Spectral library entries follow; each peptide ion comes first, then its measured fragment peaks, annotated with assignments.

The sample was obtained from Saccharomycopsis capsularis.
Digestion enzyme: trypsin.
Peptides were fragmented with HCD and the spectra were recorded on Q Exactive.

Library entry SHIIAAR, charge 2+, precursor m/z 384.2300
225.0973 ... 100 <b2>
543.3591 ... 58 <y5>
430.2755 ... 45 <y4>
167.0548 ... 35
175.1183 ... 32 <y1>
299.0607 ... 27
110.0713 ... 26 <Imm-H>
208.0707 ... 24
133.0755 ... 23
197.1030 ... 16 <a2>
338.1803 ... 16 <b3>
340.7128 ... 13 <y6^2+>
300.1656 ... 12 <y3-NH3>
129.1018 ... 11
195.0878 ... 11
223.1543 ... 11 <int(HI-CO)>
167.0919 ... 10
317.1923 ... 10 <y3>
158.0912 ... 10 <y1-NH3>
572.3167 ... 10
166.0607 ... 9
120.0805 ... 9
229.1285 ... 9 <y2-NH3>
152.0812 ... 8
207.0875 ... 8 <b2-H2O>
136.0756 ... 8
169.1331 ... 7
301.1177 ... 7
179.0920 ... 7
199.1798 ... 6 <int(II-CO)>
180.0760 ... 6
225.0419 ... 6
149.0447 ... 6
147.1121 ... 5
112.0868 ... 5 <Imm-R-NH3>
130.0861 ... 5
227.1750 ... 5 <int(II)>
122.0709 ... 4
157.1331 ... 4 <int(IA-CO)>
251.1504 ... 4 <int(HI)>
320.1706 ... 4 <b3-H2O>
116.0707 ... 4
246.1560 ... 4 <y2>
270.1040 ... 3
298.2112 ... 3 <int(IIA)>
138.0657 ... 3
185.1275 ... 3 <int(IA)>
108.0553 ... 3
186.1234 ... 3
115.0863 ... 3 <int(AA-CO)>
150.0659 ... 3
213.1229 ... 3
143.0813 ... 3 <int(AA)>
225.1206 ... 3
283.0306 ... 2
197.1295 ... 2
252.1073 ... 2
275.6179 ... 2
414.2463 ... 2
178.0610 ... 2
239.0935 ... 2
178.1344 ... 2
173.0910 ... 2
137.7579 ... 2
Conf.: confident, 99%

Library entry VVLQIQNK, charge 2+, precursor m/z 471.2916
171.1486 ... 100 <a2>
199.1435 ... 45 <b2>
242.1492 ... 44 <int(LQ)>
743.4379 ... 35 <y6>
136.0753 ... 31
502.2971 ... 26 <y4>
261.1550 ... 25 <y2>
120.0808 ... 23
129.1019 ... 18 <y1-H2O>
372.1848 ... 17 <y3-NH3>
147.1120 ... 13 <y1>
613.3281 ... 12 <y5-NH3>
110.0711 ... 12
130.0861 ... 12 <y1-NH3>
131.1176 ... 11
371.2030 ... 11 <y3-H2O>
183.1488 ... 10
573.3317 ... 10
225.1223 ... 10
630.3516 ... 9 <y5>
389.2126 ... 8 <y3>
226.1186 ... 8
301.1400 ... 6
101.0711 ... 6 <Imm-Q>
355.2307 ... 6 <int(LQI)>
234.1347 ... 6
337.1502 ... 5
223.1071 ... 5
211.1438 ... 5
191.1168 ... 5
131.0810 ... 5
185.1644 ... 5
686.4144 ... 5
842.5007 ... 5 <y7>
243.1097 ... 5 <int(QN)>
429.0378 ... 5
460.2468 ... 4
353.1843 ... 4
175.1191 ... 4
689.3928 ... 4
197.1282 ... 4
502.2263 ... 3
783.4662 ... 3
158.0916 ... 3
244.0910 ... 3
244.1283 ... 3 <y2-NH3>
584.2695 ... 3
370.2057 ... 3 <int(QIQ)>
411.0303 ... 3
707.4113 ... 3
245.0767 ... 3
354.1764 ... 3
232.9740 ... 3
141.1016 ... 3
102.0546 ... 3
214.1547 ... 3 <int(LQ-CO)>
249.1588 ... 3
102.9248 ... 2
313.0618 ... 2
116.7323 ... 2
109.2888 ... 2
Conf.: confident, 99%